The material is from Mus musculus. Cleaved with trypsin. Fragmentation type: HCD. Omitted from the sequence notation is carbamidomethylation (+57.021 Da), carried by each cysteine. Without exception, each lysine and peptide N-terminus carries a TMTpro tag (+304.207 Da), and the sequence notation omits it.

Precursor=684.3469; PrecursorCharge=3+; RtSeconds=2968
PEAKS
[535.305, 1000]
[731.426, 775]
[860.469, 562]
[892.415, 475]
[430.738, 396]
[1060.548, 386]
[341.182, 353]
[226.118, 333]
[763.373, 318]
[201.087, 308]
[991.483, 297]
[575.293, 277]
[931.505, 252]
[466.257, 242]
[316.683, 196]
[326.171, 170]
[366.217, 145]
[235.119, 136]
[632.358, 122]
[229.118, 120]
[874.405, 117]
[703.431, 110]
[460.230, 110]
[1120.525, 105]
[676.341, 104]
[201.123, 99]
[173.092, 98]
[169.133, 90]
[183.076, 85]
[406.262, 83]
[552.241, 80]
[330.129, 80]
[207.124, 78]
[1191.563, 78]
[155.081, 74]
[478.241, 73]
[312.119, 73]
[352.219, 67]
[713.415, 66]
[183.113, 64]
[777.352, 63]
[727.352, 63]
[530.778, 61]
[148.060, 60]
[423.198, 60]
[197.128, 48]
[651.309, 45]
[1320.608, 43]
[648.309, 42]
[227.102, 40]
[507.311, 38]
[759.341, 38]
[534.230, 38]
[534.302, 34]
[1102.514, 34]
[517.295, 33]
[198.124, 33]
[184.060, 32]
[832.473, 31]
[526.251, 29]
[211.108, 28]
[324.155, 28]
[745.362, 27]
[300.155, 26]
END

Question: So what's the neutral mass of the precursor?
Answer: Using (m/z − 1.00728) × 3, the mass is 2050.019 Da.

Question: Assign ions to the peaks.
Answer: int. PV-28 = 169.133, int. EA-28 = 173.092, int. EA-18 = 183.076, int. PV = 197.128, int. EA = 201.087, int. VE-28 = 201.123, int. PH-28 = 207.124, int. VE-18 = 211.108, y2-18 = 226.118, y2-17 = 227.102, int. VE = 229.118, int. PH = 235.119, int. VEA = 300.155, int. EAE-18 = 312.119, y3-17 = 324.155, int. EPV = 326.171, int. EAE = 330.129, y3 = 341.182, b1 = 406.262, int. STPH = 423.198, y4-18 = 460.230, y4 = 478.241, a2 = 507.311, b2-18 = 517.295, int. PVEAE = 526.251, b2 = 535.305, y5 = 575.293, b3 = 632.358, y6 = 676.341, a4 = 703.431, b4-18 = 713.415, b4 = 731.426, y7-18 = 745.362, y7 = 763.373, a5 = 832.473, b5 = 860.469, y8-18 = 874.405, y8 = 892.415, b6 = 931.505, y9 = 991.483, b7 = 1060.548, y10-18 = 1102.514, y10 = 1120.525, y11 = 1191.563, y12 = 1320.608

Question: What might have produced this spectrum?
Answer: TEPVEAEVESTPHPQP (0.99)

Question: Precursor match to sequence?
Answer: Theoretical m/z = 684.3466, thus error = +0.4 ppm.

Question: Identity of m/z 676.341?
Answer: mz=676.341; ion=y6; description=the last 6 residues (TPHPQP), charge 1+

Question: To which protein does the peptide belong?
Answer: Band 4.1-like protein 3 (Epb41l3, Q9WV92), residues 669 to 684.